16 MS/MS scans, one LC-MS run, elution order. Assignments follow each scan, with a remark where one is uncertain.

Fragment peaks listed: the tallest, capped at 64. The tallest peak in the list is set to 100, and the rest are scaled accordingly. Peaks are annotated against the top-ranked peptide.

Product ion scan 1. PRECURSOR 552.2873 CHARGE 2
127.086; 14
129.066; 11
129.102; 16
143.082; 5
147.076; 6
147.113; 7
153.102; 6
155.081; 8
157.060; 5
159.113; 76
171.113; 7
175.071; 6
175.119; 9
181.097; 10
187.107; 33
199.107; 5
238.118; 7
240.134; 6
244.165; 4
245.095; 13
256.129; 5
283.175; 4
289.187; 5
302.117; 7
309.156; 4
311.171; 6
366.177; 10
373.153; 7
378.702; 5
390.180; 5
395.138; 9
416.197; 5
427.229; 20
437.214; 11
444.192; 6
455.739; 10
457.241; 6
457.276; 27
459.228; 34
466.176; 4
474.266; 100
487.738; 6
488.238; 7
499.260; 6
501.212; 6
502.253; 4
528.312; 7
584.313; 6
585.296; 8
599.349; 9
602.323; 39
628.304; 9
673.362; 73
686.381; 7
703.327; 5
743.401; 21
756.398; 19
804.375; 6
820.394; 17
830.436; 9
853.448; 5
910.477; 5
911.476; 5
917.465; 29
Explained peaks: 147.113 -> y1 +K, 289.187 -> y3 +AA, 457.276 -> y5 +PA, 528.312 -> y6 +A, 599.349 -> y7 +A, 686.381 -> y8 +S, 743.401 -> y9 +G, 830.436 -> y10 +S, 917.465 -> y11 +S, 187.107 -> b2 +SV, 129.102 -> y1-H2O, 256.129 -> b3-H2O, 159.113 -> a2, 240.134 -> int. AAP, 311.171 -> int. AAPA
Peptide call: SVSSGSAAPAAAK
Probability correct: 99%

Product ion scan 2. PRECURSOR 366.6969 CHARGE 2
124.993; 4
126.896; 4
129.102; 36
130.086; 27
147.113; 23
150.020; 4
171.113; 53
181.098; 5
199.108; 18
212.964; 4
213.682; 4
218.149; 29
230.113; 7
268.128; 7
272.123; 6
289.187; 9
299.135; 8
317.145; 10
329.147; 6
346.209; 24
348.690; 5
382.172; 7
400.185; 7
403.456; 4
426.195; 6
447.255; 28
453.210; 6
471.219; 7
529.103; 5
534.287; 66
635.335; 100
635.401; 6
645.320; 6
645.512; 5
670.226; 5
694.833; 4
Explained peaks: 147.113 -> y1 +K, 218.149 -> y2 +A, 289.187 -> y3 +A, 346.209 -> y4 +G, 447.255 -> y5 +T, 534.287 -> y6 +S, 635.335 -> y7 +T, 199.108 -> b2 +PT, 129.102 -> y1-H2O, 130.086 -> y1-NH3, 181.098 -> b2-H2O, 268.128 -> b3-H2O, 426.195 -> b5-H2O, 171.113 -> a2, 230.113 -> int. TGA, 317.145 -> int. STGA
Peptide call: PTSTGAAK
Probability correct: 99%

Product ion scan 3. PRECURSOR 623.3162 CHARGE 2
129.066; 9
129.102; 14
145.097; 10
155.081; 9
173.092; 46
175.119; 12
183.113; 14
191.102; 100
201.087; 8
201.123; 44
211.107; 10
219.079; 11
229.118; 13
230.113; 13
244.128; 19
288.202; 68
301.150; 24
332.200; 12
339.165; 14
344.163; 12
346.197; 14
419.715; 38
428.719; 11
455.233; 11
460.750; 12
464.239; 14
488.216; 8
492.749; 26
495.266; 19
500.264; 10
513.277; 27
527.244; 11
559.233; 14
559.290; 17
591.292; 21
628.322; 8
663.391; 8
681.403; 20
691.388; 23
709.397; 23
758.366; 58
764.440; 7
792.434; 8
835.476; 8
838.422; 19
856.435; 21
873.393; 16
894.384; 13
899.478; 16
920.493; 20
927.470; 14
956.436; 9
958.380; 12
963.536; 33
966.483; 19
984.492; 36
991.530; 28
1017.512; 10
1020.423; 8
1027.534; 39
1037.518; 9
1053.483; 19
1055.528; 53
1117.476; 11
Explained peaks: 191.102 -> y2 +TA, 1017.512 -> y10, 229.118 -> b2 +EV, 513.277 -> b4 +QR, 709.397 -> b6 +PV, 856.435 -> b7 +M[Oxidation], 428.719 -> b7++, 927.470 -> b8 +A, 464.239 -> b8++, 984.492 -> b9 +G, 492.749 -> b9++, 1055.528 -> b10 +A, 173.092 -> y2-H2O, 244.128 -> y3-H2O, 301.150 -> y4-H2O, 211.107 -> b2-H2O, 339.165 -> b3-H2O, 495.266 -> b4-H2O, 691.388 -> b6-H2O, 346.197 -> b6-H2O++, 792.434 -> b7-CH4SO, 838.422 -> b7-H2O, 419.715 -> b7-H2O++, 455.233 -> b8-H2O++, 920.493 -> b9-CH4SO, 966.483 -> b9-H2O, 991.530 -> b10-CH4SO, 1037.518 -> b10-H2O, 201.123 -> a2, 681.403 -> a6, 899.478 -> a8, 1027.534 -> a10, 129.066 -> int. AG, 219.079 -> int. M[Oxidation]A, 230.113 -> int. GAT, 344.163 -> int. PVM[Oxidation], 500.264 -> int. RPVM[Oxidation]
Peptide call: EVQRPVM[Oxidation]AGATA
Probability correct: 99%

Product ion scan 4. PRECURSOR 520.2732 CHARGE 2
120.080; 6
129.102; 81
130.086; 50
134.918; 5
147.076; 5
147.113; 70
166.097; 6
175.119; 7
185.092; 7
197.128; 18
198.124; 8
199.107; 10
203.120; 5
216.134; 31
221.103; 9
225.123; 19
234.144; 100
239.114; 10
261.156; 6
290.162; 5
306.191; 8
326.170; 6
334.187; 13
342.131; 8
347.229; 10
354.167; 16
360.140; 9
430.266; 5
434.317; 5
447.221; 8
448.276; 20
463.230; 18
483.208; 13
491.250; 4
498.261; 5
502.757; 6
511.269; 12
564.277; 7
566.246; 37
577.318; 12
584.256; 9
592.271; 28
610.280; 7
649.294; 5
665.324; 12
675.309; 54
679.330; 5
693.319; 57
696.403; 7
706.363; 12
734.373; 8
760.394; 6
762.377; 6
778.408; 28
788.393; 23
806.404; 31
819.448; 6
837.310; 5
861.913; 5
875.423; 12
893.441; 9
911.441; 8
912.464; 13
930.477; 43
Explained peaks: 147.113 -> y1 +K, 234.144 -> y2 +S, 347.229 -> y3 +L, 448.276 -> y4 +T, 577.318 -> y5 +E, 706.363 -> y6 +E, 819.448 -> y7 +L, 221.103 -> b2 +HT[Dehydrated], 334.187 -> b3 +L, 463.230 -> b4 +E, 592.271 -> b5 +E, 693.319 -> b6 +T, 806.404 -> b7 +L, 893.441 -> b8 +S, 447.221 -> b8++, 129.102 -> y1-H2O, 130.086 -> y1-NH3, 216.134 -> y2-H2O, 430.266 -> y4-H2O, 675.309 -> b6-H2O, 788.393 -> b7-H2O, 875.423 -> b8-H2O, 306.191 -> a3, 564.277 -> a5, 665.324 -> a6, 778.408 -> a7, 511.269 -> prec-H2O++, 197.128 -> int. T[Dehydrated]L, 326.170 -> int. T[Dehydrated]LE, 342.131 -> int. EET-H2O, 360.140 -> int. EET
Peptide call: HT[Dehydrated]LEETLSK
Probability correct: 80%

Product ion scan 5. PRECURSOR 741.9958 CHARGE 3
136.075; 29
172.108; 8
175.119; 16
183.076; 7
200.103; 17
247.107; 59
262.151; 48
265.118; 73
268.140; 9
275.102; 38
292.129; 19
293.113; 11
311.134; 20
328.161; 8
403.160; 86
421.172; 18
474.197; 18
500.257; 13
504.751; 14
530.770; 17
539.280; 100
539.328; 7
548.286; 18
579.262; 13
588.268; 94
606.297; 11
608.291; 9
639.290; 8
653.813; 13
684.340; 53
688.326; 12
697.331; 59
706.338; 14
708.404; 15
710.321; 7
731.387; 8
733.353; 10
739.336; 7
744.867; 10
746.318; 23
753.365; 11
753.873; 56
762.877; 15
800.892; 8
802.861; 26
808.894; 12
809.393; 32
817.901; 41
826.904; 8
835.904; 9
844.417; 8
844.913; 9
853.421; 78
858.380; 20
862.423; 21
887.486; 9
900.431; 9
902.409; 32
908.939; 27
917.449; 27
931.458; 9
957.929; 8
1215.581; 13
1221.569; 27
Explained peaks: 175.119 -> y1 +R, 262.151 -> y2 +S, 500.257 -> y4 +HT, 684.340 -> y6 +PS, 588.268 -> y10++, 746.318 -> y13++ +SND, 802.861 -> y14++ +L, 902.409 -> y16++ +AQ, 293.113 -> b2 +EY, 421.172 -> b3 +Q, 733.353 -> b6 +AQL, 753.365 -> y7-H3PO4, 539.280 -> y10-H3PO4++, 579.262 -> y10-H2O++, 653.813 -> y12-H3PO4++, 697.331 -> y13-H3PO4++, 753.873 -> y14-H3PO4++, 817.901 -> y15-H3PO4++, 858.380 -> y15-NH3++, 853.421 -> y16-H3PO4++, 917.449 -> y17-H3PO4++, 957.929 -> y17-NH3++, 275.102 -> b2-H2O, 403.160 -> b3-H2O, 474.197 -> b4-H2O, 265.118 -> a2, 172.108 -> int. QA-CO, 200.103 -> int. QA, 292.129 -> int. YQ, 328.161 -> int. QAQ, 136.075 -> imm. Y
Peptide call: EYQAQLSNDPARS[Phospho]PSHTSR
Probability correct: 98%

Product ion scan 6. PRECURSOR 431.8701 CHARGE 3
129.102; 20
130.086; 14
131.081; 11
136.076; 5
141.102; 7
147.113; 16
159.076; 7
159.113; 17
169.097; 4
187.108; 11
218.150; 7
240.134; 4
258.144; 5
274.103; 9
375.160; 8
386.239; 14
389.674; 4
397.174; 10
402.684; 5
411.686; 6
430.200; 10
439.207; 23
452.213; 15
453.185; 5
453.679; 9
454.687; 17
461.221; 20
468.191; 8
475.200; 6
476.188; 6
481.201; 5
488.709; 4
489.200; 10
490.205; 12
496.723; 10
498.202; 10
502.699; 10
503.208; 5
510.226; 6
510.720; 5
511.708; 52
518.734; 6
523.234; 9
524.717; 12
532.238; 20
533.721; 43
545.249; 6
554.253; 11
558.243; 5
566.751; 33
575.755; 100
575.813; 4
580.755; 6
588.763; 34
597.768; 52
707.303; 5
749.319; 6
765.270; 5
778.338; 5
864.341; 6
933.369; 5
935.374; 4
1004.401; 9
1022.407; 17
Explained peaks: 147.113 -> y1 +K, 218.150 -> y2 +A, 386.239 -> y4 +PA, 411.686 -> y8++, 461.221 -> y9++ +V, 518.734 -> y10++ +D, 554.253 -> y11++ +A, 597.768 -> y12++ +S, 187.108 -> b2 +VS, 258.144 -> b3 +A, 129.102 -> y1-H2O, 130.086 -> y1-NH3, 402.684 -> y8-H2O++, 452.213 -> y9-H2O++, 545.249 -> y11-H2O++, 588.763 -> y12-H2O++, 169.097 -> b2-H2O, 240.134 -> b3-H2O, 159.113 -> a2, 274.103 -> int. SAD
Peptide call: VSADVATPEPAAK + a calcium ion in place of two protons (+37.947 Da) (site open)
Probability correct: 90%

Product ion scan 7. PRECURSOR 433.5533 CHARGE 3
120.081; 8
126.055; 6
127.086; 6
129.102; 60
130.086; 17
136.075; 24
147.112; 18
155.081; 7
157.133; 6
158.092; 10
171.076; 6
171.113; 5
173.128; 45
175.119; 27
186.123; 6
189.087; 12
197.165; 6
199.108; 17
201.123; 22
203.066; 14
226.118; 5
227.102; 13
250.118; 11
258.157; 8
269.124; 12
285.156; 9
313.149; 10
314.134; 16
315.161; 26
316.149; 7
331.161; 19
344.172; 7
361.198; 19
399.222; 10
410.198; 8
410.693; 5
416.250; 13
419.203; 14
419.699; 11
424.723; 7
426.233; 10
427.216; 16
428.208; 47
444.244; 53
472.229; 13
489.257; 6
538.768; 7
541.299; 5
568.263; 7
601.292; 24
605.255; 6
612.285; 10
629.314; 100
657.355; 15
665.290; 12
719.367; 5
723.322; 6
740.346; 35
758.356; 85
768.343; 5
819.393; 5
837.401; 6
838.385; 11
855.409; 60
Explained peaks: 175.119 -> y1 +R, 361.198 -> y2 +W, 489.257 -> y3 +Q, 629.314 -> y5 +GT[Dehydrated], 315.161 -> y5++, 758.356 -> y6 +E, 855.409 -> y7 +P, 428.208 -> y7++, 331.161 -> b3 +KSD, 444.244 -> b4 +L, 541.299 -> b5 +P, 158.092 -> y1-NH3, 344.172 -> y2-NH3, 472.229 -> y3-NH3, 612.285 -> y5-NH3, 740.346 -> y6-H2O, 837.401 -> y7-H2O, 838.385 -> y7-NH3, 419.203 -> y7-H2O++, 419.699 -> y7-NH3++, 199.108 -> b2-NH3, 313.149 -> b3-H2O, 314.134 -> b3-NH3, 426.233 -> b4-H2O, 427.216 -> b4-NH3, 416.250 -> a4, 203.066 -> int. SD, 227.102 -> int. PE, 269.124 -> int. GT[Dehydrated]Q, 316.149 -> int. SDL
Peptide call: KSDLPEGT[Dehydrated]QWR
Probability correct: 90%

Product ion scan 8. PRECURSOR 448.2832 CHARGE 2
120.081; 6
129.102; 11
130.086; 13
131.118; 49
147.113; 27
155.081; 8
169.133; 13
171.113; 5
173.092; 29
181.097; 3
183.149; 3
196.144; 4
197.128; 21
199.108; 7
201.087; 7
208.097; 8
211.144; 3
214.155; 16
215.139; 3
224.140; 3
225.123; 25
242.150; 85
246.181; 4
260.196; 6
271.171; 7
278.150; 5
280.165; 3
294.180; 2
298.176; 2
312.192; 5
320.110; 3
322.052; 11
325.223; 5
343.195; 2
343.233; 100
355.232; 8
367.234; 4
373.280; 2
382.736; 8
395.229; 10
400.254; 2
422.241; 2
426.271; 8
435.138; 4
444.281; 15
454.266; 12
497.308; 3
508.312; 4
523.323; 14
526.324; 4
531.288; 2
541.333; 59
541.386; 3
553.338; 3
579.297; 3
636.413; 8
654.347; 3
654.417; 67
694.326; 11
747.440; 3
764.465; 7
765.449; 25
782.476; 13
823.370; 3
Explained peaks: 147.113 -> y1 +K, 246.181 -> y2 +V, 343.233 -> y3 +P, 444.281 -> y4 +T, 541.333 -> y5 +P, 271.171 -> y5++, 654.417 -> y6 +L, 782.476 -> y7 +Q, 242.150 -> b2 +IQ, 355.232 -> b3 +L, 553.338 -> b5 +PT, 129.102 -> y1-H2O, 130.086 -> y1-NH3, 325.223 -> y3-H2O, 426.271 -> y4-H2O, 523.323 -> y5-H2O, 636.413 -> y6-H2O, 764.465 -> y7-H2O, 765.449 -> y7-NH3, 382.736 -> y7-H2O++, 224.140 -> b2-H2O, 225.123 -> b2-NH3, 214.155 -> a2, 169.133 -> int. PV-CO, 171.113 -> int. PT-CO, 181.097 -> int. PT-H2O, 183.149 -> int. LP-CO, 197.128 -> int. PV, 199.108 -> int. PT, 211.144 -> int. LP, 280.165 -> int. TPV-H2O, 294.180 -> int. LPT-H2O, 298.176 -> int. TPV, 312.192 -> int. LPT, 395.229 -> int. PTPV
Peptide call: IQLPTPVK
Probability correct: 99%

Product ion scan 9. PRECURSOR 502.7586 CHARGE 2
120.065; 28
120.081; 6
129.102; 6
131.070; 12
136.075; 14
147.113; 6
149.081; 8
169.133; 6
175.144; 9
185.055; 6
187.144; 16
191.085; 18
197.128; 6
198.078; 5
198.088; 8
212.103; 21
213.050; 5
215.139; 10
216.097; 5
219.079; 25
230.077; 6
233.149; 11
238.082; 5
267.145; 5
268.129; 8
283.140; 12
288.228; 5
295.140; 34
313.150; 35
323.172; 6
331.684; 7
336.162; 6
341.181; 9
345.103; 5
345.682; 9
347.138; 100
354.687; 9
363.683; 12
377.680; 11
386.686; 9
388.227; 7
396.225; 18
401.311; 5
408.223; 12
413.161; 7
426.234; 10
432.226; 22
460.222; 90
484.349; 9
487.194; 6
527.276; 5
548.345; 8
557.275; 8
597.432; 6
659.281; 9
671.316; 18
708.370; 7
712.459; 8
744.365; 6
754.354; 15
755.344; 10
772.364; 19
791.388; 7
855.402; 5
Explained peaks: 120.065 -> y1 +T, 233.149 -> y2 +I, 219.079 -> b2 +M[Oxidation]A, 347.138 -> b3 +Q, 460.222 -> b4 +L, 557.275 -> b5 +P, 671.316 -> b6 +N, 772.364 -> b7 +T, 215.139 -> y2-H2O, 527.276 -> y5-H2O, 283.140 -> b3-CH4SO, 396.225 -> b4-CH4SO, 708.370 -> b7-CH4SO, 754.354 -> b7-H2O, 755.344 -> b7-NH3, 191.085 -> a2, 432.226 -> a4, 744.365 -> a7, 198.088 -> int. NT-H2O, 212.103 -> int. PN, 216.097 -> int. NT, 295.140 -> int. PNT-H2O, 313.150 -> int. PNT, 426.234 -> int. LPNT
Peptide call: M[Oxidation]AQLPNTIT
Probability correct: 99%

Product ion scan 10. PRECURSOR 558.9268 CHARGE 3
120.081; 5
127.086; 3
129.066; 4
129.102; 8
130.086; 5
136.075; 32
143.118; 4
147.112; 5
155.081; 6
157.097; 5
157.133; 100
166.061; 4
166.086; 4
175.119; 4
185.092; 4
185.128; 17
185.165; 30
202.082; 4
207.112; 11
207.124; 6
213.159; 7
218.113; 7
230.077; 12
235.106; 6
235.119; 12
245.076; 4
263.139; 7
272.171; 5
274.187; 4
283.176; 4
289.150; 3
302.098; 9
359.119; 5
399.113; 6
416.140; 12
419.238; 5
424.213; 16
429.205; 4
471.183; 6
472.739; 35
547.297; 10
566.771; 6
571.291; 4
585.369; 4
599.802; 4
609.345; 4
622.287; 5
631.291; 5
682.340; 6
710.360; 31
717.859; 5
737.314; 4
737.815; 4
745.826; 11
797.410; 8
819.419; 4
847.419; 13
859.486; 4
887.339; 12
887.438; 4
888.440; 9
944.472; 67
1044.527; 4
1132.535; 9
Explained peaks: 166.086 -> y1 +F, 263.139 -> y2 +P, 419.238 -> y3 +R, 547.297 -> y4 +Q, 710.360 -> y5 +Y, 847.419 -> y6 +H, 424.213 -> y6++, 944.472 -> y7 +P, 472.739 -> y7++, 1132.535 -> y9 +GM, 566.771 -> y9++, 631.291 -> y10++ +E, 745.826 -> y12++ +ND, 185.128 -> b2 +AI, 622.287 -> y10-H2O++, 737.314 -> y12-NH3++, 157.133 -> a2, 202.082 -> int. ND-CO, 207.124 -> int. PH-CO, 230.077 -> int. ND, 235.119 -> int. PH, 245.076 -> int. DE, 302.098 -> int. DEG, 359.119 -> int. NDE, 416.140 -> int. NDEG, 682.340 -> int. PHYQR, 120.081 -> imm. F, 136.075 -> imm. Y, 737.815 -> y12-NH3++ isotope
Peptide call: AINDEGMPHYQRPF
Probability correct: 99%

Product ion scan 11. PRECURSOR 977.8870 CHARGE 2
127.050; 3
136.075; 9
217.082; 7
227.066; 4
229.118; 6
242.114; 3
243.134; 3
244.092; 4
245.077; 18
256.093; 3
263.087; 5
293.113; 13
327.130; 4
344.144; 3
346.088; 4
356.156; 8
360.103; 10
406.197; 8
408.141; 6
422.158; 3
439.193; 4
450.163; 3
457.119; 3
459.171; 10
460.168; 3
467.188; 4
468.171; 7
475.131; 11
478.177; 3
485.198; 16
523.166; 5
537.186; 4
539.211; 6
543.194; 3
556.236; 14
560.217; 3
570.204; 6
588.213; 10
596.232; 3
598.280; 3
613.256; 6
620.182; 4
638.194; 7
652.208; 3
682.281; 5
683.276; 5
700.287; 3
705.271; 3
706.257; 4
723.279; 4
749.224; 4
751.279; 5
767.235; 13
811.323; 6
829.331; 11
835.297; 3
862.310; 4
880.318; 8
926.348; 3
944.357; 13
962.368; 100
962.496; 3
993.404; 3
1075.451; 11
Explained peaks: 263.087 -> y2 +ED, 478.177 -> y5 +AGS, 962.368 -> y10, 1075.451 -> y11 +L, 229.118 -> b2 +LD, 344.144 -> b3 +D, 459.171 -> b4 +D, 588.213 -> b5 +E, 751.279 -> b6 +Y, 880.318 -> b7 +E, 993.404 -> b8 +L, 245.077 -> y2-H2O, 460.168 -> y5-H2O, 944.357 -> y10-H2O, 570.204 -> b5-H2O, 862.310 -> b7-H2O, 560.217 -> a5, 723.279 -> a6, 217.082 -> int. SE, 242.114 -> int. PGS, 243.134 -> int. EL, 244.092 -> int. NE, 293.113 -> int. EY, 346.088 -> int. DDD, 356.156 -> int. PGSN, 360.103 -> int. DDE, 406.197 -> int. YEL, 408.141 -> int. DEY, 422.158 -> int. EYE, 475.131 -> int. DDDE, 485.198 -> int. PGSNE, 523.166 -> int. DDEY, 537.186 -> int. DEYE, 556.236 -> int. PGSNEA, 136.075 -> imm. Y
Peptide call: LDDDEYELPGSNEAGSED
Probability correct: 99%

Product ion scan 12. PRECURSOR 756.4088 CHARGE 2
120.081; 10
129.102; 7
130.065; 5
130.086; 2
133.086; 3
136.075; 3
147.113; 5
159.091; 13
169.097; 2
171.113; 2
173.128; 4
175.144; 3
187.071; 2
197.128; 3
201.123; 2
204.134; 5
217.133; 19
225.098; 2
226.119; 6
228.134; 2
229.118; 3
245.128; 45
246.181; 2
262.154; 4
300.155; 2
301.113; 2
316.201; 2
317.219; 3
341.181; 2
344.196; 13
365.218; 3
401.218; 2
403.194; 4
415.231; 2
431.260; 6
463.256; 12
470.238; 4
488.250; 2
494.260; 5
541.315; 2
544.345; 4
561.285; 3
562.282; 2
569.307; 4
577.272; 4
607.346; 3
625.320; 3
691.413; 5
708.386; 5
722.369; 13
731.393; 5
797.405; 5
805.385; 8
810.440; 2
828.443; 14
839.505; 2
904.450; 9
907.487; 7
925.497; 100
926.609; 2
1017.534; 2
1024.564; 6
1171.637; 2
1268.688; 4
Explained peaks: 147.113 -> y1 +K, 204.134 -> y2 +G, 561.285 -> y5 +EID, 731.393 -> y7 +GI, 828.443 -> y8 +P, 925.497 -> y9 +P, 463.256 -> y9++, 1024.564 -> y10 +V, 1171.637 -> y11 +F, 1268.688 -> y12 +P, 341.181 -> b4, 488.250 -> b5 +F, 129.102 -> y1-H2O, 130.086 -> y1-NH3, 810.440 -> y8-H2O, 907.487 -> y9-H2O, 226.119 -> b3-H2O, 470.238 -> b5-H2O, 569.307 -> b6-H2O, 171.113 -> int. GI, 197.128 -> int. VP, 201.123 -> int. ID-CO, 217.133 -> int. PF-CO, 229.118 -> int. ID, 245.128 -> int. PF, 300.155 -> int. GIE, 344.196 -> int. VPF, 365.218 -> int. PPGI, 494.260 -> int. PPGIE, 607.346 -> int. PPGIEI, 625.320 -> int. PGIEID, 120.081 -> imm. F
Peptide call: GSVPFVPPGIEIDGK
Probability correct: 98%

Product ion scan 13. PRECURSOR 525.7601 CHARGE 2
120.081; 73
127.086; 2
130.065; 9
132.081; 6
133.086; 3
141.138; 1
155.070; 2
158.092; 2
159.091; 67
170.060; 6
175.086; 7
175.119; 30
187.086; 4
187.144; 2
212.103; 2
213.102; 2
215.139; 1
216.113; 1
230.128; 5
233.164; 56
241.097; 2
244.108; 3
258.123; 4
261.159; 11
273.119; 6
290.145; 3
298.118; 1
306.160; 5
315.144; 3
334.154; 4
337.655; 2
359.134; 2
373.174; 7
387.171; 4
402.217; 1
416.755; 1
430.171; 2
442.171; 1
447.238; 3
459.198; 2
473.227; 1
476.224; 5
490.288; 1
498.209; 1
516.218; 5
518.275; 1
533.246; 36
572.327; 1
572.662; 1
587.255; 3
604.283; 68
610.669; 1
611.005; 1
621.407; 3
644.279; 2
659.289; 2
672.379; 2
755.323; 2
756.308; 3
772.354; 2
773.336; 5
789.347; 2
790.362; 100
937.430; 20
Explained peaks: 175.119 -> y1 +R, 290.145 -> y2 +D, 476.224 -> y3 +W, 533.246 -> y4 +G, 604.283 -> y5 +A, 790.362 -> y6 +W, 937.430 -> y7 +F, 261.159 -> b2 +LF, 447.238 -> b3 +W, 518.275 -> b4 +A, 158.092 -> y1-NH3, 273.119 -> y2-NH3, 459.198 -> y3-NH3, 516.218 -> y4-NH3, 258.123 -> y4-H2O++, 587.255 -> y5-NH3, 772.354 -> y6-H2O, 773.336 -> y6-NH3, 387.171 -> y6-NH3++, 233.164 -> a2, 216.113 -> int. GW-CO, 244.108 -> int. GW, 306.160 -> int. FW-CO, 315.144 -> int. WAG, 334.154 -> int. FW, 359.134 -> int. GWD, 430.171 -> int. AGWD, 120.081 -> imm. F, 159.091 -> imm. W
Peptide call: LFWAGWDR
Probability correct: 99%

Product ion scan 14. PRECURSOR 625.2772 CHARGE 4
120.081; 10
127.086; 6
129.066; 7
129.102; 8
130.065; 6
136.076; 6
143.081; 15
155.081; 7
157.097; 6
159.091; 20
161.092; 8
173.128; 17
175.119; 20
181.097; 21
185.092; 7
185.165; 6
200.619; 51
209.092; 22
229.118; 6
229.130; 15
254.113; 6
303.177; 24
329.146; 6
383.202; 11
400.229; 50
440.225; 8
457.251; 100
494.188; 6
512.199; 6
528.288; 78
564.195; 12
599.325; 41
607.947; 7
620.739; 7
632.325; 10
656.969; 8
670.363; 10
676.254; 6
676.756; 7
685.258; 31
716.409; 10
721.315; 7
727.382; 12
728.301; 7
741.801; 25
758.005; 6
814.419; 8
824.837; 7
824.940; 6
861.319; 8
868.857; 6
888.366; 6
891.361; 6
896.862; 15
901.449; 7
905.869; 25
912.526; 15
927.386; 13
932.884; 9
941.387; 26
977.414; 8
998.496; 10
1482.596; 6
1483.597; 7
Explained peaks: 175.119 -> y1 +R, 303.177 -> y3 +GA, 400.229 -> y4 +P, 200.619 -> y4++, 457.251 -> y5 +G, 229.130 -> y5++, 528.288 -> y6 +A, 599.325 -> y7 +A, 670.363 -> y8 +A, 727.382 -> y9 +G, 814.419 -> y10 +S, 901.449 -> y11 +S, 998.496 -> y12 +P, 383.202 -> y4-NH3, 440.225 -> y5-NH3, 209.092 -> b2-H2O, 512.199 -> b5-H2O, 1482.596 -> b13-H2O, 127.086 -> int. GP-CO, 129.066 -> int. GA, 143.081 -> int. AA, 155.081 -> int. GP, 157.097 -> int. PS-CO, 185.092 -> int. PS, 229.118 -> int. LD, 329.146 -> int. PSSG, 120.081 -> imm. F, 1483.597 -> b13-H2O isotope
Peptide call: EPSTDFSLDDLELPSSGAAAGPGAR and a calcium ion in place of two protons (+37.947 Da), position not fixed by the fragments
Probability correct: 40%

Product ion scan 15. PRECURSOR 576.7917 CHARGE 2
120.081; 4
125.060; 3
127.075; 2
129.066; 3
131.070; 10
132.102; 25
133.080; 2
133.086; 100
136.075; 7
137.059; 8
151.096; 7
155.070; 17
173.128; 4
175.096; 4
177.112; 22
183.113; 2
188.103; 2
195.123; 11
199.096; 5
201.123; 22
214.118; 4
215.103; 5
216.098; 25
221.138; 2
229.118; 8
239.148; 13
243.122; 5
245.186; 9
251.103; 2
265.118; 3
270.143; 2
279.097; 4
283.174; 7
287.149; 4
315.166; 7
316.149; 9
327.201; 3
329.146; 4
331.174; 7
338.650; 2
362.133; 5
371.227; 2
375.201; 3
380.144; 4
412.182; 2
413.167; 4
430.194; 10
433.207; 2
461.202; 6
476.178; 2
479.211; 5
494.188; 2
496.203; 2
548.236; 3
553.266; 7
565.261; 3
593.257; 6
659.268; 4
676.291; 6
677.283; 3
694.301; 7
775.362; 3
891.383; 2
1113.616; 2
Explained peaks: 132.102 -> y1 +L, 245.186 -> y2 +L, 216.098 -> b2 +TN, 315.166 -> b3 +V, 430.194 -> b4 +D, 593.257 -> b5 +Y, 694.301 -> b6 +T, 412.182 -> b4-H2O, 413.167 -> b4-NH3, 676.291 -> b6-H2O, 677.283 -> b6-NH3, 775.362 -> b7-H2O, 188.103 -> a2, 565.261 -> a5, 316.149 -> int. TVD, 329.146 -> int. NVD, 362.133 -> int. DYT-H2O, 380.144 -> int. DYT, 479.211 -> int. VDYT, 136.075 -> imm. Y
Peptide call: TNVDYTVDLL
Probability correct: 99%

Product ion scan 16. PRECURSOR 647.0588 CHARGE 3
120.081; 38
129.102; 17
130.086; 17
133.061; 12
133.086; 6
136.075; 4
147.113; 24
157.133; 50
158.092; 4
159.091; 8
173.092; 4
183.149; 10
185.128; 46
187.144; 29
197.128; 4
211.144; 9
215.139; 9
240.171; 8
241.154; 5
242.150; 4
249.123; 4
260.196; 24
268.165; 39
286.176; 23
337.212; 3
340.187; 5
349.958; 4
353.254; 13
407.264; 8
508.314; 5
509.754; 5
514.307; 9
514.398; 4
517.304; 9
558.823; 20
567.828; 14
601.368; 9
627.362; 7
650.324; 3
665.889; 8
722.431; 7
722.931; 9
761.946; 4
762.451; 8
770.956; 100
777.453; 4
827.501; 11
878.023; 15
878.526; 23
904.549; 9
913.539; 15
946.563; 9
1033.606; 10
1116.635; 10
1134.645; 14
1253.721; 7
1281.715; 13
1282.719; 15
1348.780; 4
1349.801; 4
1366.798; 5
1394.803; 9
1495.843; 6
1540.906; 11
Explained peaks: 147.113 -> y1 +K, 260.196 -> y2 +L, 407.264 -> y3 +F, 508.314 -> y4 +T, 946.563 -> y8, 601.368 -> y10++ +VR, 665.889 -> y11++ +E, 722.431 -> y12++ +L, 1540.906 -> y13 +P, 770.956 -> y13++, 827.501 -> y14++ +L, 878.023 -> y15++ +T, 913.539 -> y16++ +A, 185.128 -> b2 +IA, 286.176 -> b3 +T, 129.102 -> y1-H2O, 130.086 -> y1-NH3, 761.946 -> y13-H2O++, 762.451 -> y13-NH3++, 268.165 -> b3-H2O, 157.133 -> a2, 173.092 -> int. AT, 183.149 -> int. LP-CO, 187.144 -> int. TL-CO, 197.128 -> int. PV, 211.144 -> int. LP, 215.139 -> int. TL, 249.123 -> int. TF, 340.187 -> int. PLE, 120.081 -> imm. F, 722.931 -> y12++ isotope, 878.526 -> y15++ isotope
Peptide call: IATLPLEVRPVIETFLK
Probability correct: 99%

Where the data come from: Sample organism: Marchantia polymorpha. Enzyme: trypsin. Recorded with HCD fragmentation (instrument: Orbitrap Exploris 480).